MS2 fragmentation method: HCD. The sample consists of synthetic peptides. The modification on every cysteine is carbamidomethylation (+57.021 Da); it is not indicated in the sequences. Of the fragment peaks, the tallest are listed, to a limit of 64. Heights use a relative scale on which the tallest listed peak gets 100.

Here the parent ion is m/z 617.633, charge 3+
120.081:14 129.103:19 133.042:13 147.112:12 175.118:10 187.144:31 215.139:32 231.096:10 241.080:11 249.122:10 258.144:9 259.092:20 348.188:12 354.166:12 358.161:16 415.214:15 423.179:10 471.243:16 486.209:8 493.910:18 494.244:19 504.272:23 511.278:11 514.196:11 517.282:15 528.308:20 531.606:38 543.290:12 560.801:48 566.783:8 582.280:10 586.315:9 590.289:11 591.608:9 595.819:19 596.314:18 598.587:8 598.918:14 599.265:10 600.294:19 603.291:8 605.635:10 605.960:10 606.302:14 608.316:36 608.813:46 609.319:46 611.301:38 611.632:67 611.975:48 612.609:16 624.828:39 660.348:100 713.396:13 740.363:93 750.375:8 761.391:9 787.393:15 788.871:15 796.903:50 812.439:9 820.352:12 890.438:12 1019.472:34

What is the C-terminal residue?
Lysine, written K.

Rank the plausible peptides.
EELCAQSPRCLVNFK
Estimated confidence: 99%

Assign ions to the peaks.
ion	m/z
y11++	660.348
y12++	740.363
precursor-H2O+++	611.632
y13++	796.903
y9++	560.801
y10++	624.828
y13+++	531.606
b2	259.092
y12+++ iso1	494.244
y1-H2O	129.103
y12+++	493.910
y8++	517.282
Imm-F	120.081
Imm-C(cam)	133.042
y1	147.112
b3-H2O	354.166
b4-H2O	514.196
b2-H2O	241.080
a2	231.096